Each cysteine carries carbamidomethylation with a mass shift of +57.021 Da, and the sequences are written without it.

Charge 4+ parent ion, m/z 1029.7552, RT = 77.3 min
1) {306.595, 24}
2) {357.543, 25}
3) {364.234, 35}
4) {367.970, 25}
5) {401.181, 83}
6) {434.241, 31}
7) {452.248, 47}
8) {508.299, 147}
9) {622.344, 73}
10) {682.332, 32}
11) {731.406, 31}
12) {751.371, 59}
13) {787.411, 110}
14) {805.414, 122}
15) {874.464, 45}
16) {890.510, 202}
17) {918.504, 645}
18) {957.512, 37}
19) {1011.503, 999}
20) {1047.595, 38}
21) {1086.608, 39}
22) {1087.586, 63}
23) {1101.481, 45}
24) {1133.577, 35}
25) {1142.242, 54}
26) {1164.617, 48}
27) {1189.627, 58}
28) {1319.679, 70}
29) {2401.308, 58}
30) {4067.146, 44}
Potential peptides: {"SRLAEFTIPAYSYVSVVELSNYLASGDGDPYENPHVR": "low"}
Assigned peaks:
mz,ion
1011.503,y8
918.504,b8
890.510,a8
508.299,y4
805.414,b7
787.411,b7-H2O
622.344,y5
1319.679,b12-NH3
1086.608,b10

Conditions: Recorded for this sample: organism: Bacillus sp. The digesting enzyme was trypsin.